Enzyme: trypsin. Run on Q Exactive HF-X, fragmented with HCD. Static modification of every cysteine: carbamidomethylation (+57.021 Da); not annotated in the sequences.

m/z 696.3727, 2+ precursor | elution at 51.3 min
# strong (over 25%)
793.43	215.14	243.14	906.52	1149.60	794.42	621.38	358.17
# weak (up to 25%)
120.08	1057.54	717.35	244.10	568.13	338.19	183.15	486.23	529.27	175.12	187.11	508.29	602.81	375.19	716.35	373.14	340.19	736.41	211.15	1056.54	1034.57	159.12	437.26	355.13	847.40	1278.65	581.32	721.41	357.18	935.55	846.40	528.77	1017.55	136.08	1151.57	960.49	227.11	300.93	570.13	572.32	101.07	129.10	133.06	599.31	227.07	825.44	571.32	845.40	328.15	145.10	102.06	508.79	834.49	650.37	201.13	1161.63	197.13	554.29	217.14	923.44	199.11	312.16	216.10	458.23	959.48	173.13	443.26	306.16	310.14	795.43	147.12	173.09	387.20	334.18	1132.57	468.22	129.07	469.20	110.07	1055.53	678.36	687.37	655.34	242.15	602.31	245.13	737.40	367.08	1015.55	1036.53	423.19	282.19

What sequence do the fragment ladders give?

With a charge of 2+, the precursor at m/z 696.3727 amounts to 1390.731 Da as a neutral molecule.

From a start of water plus a proton (19.018), the y ions read from the C-terminal end:
y1 175.12: +156.10 = R
y2 338.19: +163.07 = Y
y3 437.26: +99.07 = V
y4 508.29: +71.03 = A
y5 621.38: +113.09 = L/I
y6 736.41: +115.03 = D
y7 793.43: +57.02 = G
y8 906.52: +113.09 = L/I
y9 1034.57: +128.05 = Q
y10 1149.60: +115.03 = D
y11 1278.65: +129.05 = E
Beyond the last y ion, up to the whole peptide (MH+): 113.09 = L/I

From the N-terminus, the b series, with one proton (1.007) as its origin:
b2 243.14: +242.13 = a gap consistent with E + L/I, or K + N
b3 358.17: +115.03 = D
b4 486.23: +128.06 = Q
b5 599.31: +113.08 = L/I

The matching peptide is IEDQLGDLAVYR; 1390.709 Da is its calculated mass. Note that the steps do not separate L from I.

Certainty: confident, 99%
Peak labels: y7 (793.43), a2 (215.14), b2 (243.14), y8 (906.52), y10 (1149.60), y5 (621.38), b3 (358.17), internal-DQ (244.10), y2 (338.19), b4 (486.23), y1 (175.12), y4 (508.29), internal-EDQ (373.14), y6 (736.41), y9 (1034.57), y3 (437.26), internal-EDQ-H2O (355.13), y11 (1278.65), internal-DQL (357.18), y9-NH3 (1017.55), immonium Y (136.08), immonium Q (101.07), b5 (599.31), a5 (571.32), immonium E (102.06), y9-H2O²⁺ (508.79), internal-DQ-CO (216.10), a4 (458.23), y10-NH3 (1132.57), b4-H2O (468.22), b4-NH3 (469.20), p-H2O²⁺ (687.37), internal-QL (242.15)
Apparently also in the isolation window: SVFPIEPSPEMR (2+), giving b2 (187.11), y2 (306.16), b3 (334.18), y6 (716.35), y7 (845.40), y9 (1055.53)